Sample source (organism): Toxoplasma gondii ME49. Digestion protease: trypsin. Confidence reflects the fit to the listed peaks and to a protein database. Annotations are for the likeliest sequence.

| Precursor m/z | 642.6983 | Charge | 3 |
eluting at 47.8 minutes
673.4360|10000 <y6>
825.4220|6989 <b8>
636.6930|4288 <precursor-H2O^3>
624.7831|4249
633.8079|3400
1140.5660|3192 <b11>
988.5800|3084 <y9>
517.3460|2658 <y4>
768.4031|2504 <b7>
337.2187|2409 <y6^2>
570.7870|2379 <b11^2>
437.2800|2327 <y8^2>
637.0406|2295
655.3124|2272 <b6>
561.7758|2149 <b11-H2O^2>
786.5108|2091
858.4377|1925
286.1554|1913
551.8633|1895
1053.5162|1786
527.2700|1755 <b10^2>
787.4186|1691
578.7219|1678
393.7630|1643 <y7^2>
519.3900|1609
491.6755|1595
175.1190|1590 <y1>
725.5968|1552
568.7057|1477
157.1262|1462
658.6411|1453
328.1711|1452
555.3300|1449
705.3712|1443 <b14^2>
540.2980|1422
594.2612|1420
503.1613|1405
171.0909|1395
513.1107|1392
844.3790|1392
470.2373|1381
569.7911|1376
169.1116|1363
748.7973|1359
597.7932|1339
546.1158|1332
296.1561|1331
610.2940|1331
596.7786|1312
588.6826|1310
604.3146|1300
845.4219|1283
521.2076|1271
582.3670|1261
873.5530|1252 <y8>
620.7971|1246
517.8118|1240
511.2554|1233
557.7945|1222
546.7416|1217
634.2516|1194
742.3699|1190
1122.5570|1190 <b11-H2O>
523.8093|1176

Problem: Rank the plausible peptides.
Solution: RPNTEGLGLDSLGVTLKR
P(correct): 0.99

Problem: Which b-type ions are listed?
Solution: b6, b7, b8, b10, b11 and b14.